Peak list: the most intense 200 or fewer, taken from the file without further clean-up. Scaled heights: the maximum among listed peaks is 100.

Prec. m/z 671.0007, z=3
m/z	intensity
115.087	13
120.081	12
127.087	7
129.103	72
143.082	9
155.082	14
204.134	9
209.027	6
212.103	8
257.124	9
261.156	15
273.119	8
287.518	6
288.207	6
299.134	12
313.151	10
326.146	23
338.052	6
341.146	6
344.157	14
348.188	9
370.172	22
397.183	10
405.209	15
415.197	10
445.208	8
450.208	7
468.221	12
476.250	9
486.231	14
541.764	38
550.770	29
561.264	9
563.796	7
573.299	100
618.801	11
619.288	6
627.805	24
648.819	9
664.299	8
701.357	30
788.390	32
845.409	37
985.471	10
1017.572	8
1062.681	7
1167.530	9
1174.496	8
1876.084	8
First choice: AASGGAALASPGPGTGSGAPAGSGGK (secure)
Modifications: none
Precursor error: +1.8 ppm
Matched intensity: 81%
Precursor neutral mass: 2009.980 Da
Peaks accounted for: 115.09 [a2] | 127.09 [internal PG-CO] | 129.10 [y1-H2O] | 143.08 [b2] | 155.08 [internal PG] | 204.13 [y2] | 212.10 [b3-H2O] | 257.12 [internal GGAA] | 261.16 [y3] | 273.12 [internal ASGG] | 313.15 [internal ASPG] | 326.15 [b5-H2O] | 344.16 [b5] | 348.19 [y4] | 370.17 [internal PAGSG] | 397.18 [b6-H2O] | 405.21 [y5] | 415.20 [b6] | 468.22 [b7-H2O] | 476.25 [y6] | 486.23 [b7] | 541.76 [y14-H2O^2] | 550.77 [y14^2] | 573.30 [y7] | 618.80 [y16-H2O^2] | 627.81 [y16^2] | 701.36 [y9] | 788.39 [y10] | 845.41 [y11] | 985.47 [y13-H2O]

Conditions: Organism(s): Homo sapiens. Sample conditions: strain: primary human umbilical vein endothelial cells (HUVEC); material: cells; extract: nuclear protein fraction; treatment: untreated control; method: Q Exactive, data-dependent label-free. Digest: trypsin. Fragmented using HCD.